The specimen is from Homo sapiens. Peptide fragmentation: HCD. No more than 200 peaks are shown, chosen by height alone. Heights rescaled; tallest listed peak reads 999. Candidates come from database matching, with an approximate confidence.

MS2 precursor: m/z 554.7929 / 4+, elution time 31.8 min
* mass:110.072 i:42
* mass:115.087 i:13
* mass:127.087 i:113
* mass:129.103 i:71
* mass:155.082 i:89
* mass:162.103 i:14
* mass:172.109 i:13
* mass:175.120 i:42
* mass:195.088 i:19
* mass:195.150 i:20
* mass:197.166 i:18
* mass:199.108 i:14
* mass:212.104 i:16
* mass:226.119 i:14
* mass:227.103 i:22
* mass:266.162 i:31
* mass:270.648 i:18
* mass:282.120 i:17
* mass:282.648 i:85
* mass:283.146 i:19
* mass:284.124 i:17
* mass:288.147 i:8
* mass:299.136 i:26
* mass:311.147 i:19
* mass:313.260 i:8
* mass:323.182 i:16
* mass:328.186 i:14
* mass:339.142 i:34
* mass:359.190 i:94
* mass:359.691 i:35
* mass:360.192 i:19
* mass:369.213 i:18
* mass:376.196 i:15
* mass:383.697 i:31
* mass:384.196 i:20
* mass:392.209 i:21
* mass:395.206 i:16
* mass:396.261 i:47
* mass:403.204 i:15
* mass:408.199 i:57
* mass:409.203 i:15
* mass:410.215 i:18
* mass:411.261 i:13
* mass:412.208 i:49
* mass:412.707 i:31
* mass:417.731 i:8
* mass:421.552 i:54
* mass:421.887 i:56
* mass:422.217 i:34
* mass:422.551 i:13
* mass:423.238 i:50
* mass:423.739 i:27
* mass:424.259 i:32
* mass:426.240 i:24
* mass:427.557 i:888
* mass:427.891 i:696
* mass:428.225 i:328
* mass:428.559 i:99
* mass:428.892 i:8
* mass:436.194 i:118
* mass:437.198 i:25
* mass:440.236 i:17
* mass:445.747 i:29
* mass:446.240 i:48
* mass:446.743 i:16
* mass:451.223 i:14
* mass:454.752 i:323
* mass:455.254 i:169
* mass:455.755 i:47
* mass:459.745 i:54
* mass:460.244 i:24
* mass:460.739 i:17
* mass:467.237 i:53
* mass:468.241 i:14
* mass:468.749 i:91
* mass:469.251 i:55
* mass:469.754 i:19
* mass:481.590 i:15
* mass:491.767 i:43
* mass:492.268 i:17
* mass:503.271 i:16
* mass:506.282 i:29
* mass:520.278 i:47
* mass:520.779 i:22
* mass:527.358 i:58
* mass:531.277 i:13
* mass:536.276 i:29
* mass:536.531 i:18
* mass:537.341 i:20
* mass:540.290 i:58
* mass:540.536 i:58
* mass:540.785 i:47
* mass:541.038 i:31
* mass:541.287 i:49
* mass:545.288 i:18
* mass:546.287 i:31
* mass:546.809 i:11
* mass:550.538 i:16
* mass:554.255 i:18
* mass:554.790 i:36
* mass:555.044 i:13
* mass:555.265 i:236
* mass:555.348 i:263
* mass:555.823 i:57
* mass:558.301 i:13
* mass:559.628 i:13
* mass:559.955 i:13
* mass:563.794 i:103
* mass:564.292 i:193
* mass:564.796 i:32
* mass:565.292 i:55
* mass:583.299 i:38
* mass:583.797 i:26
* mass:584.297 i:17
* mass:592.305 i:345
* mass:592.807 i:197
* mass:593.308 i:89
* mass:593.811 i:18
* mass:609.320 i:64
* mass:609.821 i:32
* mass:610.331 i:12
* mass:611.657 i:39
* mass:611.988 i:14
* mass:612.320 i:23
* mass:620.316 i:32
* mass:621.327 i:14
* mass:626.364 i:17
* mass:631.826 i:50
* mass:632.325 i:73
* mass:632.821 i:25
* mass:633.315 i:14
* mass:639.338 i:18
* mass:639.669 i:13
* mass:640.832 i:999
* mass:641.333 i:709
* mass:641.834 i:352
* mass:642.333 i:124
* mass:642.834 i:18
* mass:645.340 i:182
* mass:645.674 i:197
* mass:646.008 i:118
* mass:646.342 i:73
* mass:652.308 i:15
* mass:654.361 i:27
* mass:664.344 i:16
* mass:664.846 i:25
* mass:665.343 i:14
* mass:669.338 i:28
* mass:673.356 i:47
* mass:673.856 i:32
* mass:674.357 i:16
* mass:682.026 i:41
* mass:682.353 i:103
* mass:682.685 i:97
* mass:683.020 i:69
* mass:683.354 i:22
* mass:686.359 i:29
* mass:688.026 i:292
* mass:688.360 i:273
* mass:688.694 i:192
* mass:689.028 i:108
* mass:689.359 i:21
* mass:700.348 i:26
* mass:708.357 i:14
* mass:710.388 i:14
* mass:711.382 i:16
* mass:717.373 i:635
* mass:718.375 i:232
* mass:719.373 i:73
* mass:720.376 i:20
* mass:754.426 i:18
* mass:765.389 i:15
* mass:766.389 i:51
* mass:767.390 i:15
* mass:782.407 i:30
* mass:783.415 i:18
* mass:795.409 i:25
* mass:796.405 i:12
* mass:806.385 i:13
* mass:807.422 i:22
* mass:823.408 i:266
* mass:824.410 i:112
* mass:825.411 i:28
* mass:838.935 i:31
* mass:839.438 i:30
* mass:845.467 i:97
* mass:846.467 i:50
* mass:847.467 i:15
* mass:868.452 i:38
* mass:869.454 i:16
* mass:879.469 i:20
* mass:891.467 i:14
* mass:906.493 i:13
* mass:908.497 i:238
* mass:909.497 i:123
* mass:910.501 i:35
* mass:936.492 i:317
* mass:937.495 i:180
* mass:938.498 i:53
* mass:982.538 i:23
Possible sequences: {"GPQTRPEGIPGSGHKPNSMLR": "high"}
PTMs: none
Share of listed intensity explained: 77%
Cleavages seen: 17 of 20
Protein: MAP3K12-binding inhibitory protein 1 (MBIP, Q9NS73)
Location: 221-241
Protein's organism: Homo sapiens
Measured neutral mass: 2215.142 Da
Order taken from the database: P6-E7, S18-L20
Marked peaks:
| m/z | ion |
|---|---|
| 110.072 | H immonium |
| 127.087 | a2 |
| 155.082 | b2 |
| 175.120 | y1 |
| 195.088 | int GH |
| 199.108 | int PE-CO |
| 212.104 | int PN |
| 226.119 | int PQ |
| 227.103 | int PE |
| 266.162 | int HK |
| 270.648 | b5 2+ |
| 282.120 | int SGH |
| 284.124 | int PEG |
| 299.136 | int PNS |
| 323.182 | int GHK |
| 339.142 | int GSGH |
| 359.190 | y6 2+ |
| 359.691 | y6 2+ isotope |
| 360.192 | y6 2+ 2nd isotope |
| 376.196 | y10 3+ |
| 383.697 | b7 2+ |
| 384.196 | b7 2+ isotope |
| 395.206 | y11 3+ |
| 403.204 | b8-H2O 2+ |
| 410.215 | int SGHK |
| 412.208 | b8 2+ |
| 412.707 | b8 2+ isotope |
| 423.238 | y7 2+ |
| 423.739 | y7 2+ isotope |
| 427.557 | y12 3+ |
| 427.891 | y12 3+ isotope |
| 428.225 | y12 3+ 2nd isotope |
| 428.559 | y12 3+ 3rd isotope |
| 436.194 | int PGSGH |
| 437.198 | int PGSGH isotope |
| 459.745 | b9-H2O 2+ |
| 460.244 | b9-H2O 2+ isotope |
| 468.749 | b9 2+ |
| 469.251 | b9 2+ isotope |
| 469.754 | b9 2+ 2nd isotope |
| 491.767 | y8 2+ |
| 492.268 | y8 2+ isotope |
| 506.282 | y4 |
| 520.278 | y9 2+ |
| 520.779 | y9 2+ isotope |
| 540.290 | b5 |
| 540.536 | y20 4+ |
| 540.785 | y20 4+ isotope |
| 541.038 | y20 4+ 2nd isotope |
| 541.287 | y20 4+ 3rd isotope |
| 550.538 | precursor-NH3 4+ |
| 554.790 | precursor 4+ |
| 555.044 | precursor 4+ isotope |
| 559.628 | y16 3+ |
| 563.794 | y10 2+ |
| 564.292 | int PGSGHK |
| 565.292 | int PGSGHK isotope |
| 583.299 | y11-H2O 2+ |
| 583.797 | y11-H2O 2+ isotope |
| 584.297 | y11-H2O 2+ 2nd isotope |
| 592.305 | y11 2+ |
| 592.807 | y11 2+ isotope |
| 593.308 | y11 2+ 2nd isotope |
| 593.811 | y11 2+ 3rd isotope |
| 611.657 | y17 3+ |
| 611.988 | y17 3+ isotope |
| 612.320 | y17 3+ 2nd isotope |
| 620.316 | y5 |
| 631.826 | y12-H2O 2+ |
| 632.325 | y12-H2O 2+ isotope |
| 640.832 | y12 2+ |
| 641.333 | y12 2+ isotope |
| 641.834 | y12 2+ 2nd isotope |
| 642.333 | y12 2+ 3rd isotope |
| 645.340 | y18 3+ |
| 645.674 | y18 3+ isotope |
| 646.008 | y18 3+ 2nd isotope |
| 646.342 | y18 3+ 3rd isotope |
| 688.026 | y19 3+ |
| 688.360 | y19 3+ isotope |
| 688.694 | y19 3+ 2nd isotope |
| 689.028 | y19 3+ 3rd isotope |
| 700.348 | y6-NH3 |
| 717.373 | y6 |
| 718.375 | y6 isotope |
| 719.373 | y6 2nd isotope |
| 720.376 | y6 3rd isotope |
| 766.389 | b7 |
| 767.390 | b7 isotope |
| 795.409 | a8 |
| 796.405 | a8 isotope |
| 806.385 | b8-NH3 |
| 823.408 | b8 |
| 824.410 | b8 isotope |
| 825.411 | b8 2nd isotope |
| 838.935 | y16 2+ |
| 839.438 | y16 2+ isotope |
| 845.467 | y7 |
| 846.467 | y7 isotope |
| 847.467 | y7 2nd isotope |
| 908.497 | a9 |
| 909.497 | a9 isotope |
| 910.501 | a9 2nd isotope |
| 936.492 | b9 |
| 937.495 | b9 isotope |
| 938.498 | b9 2nd isotope |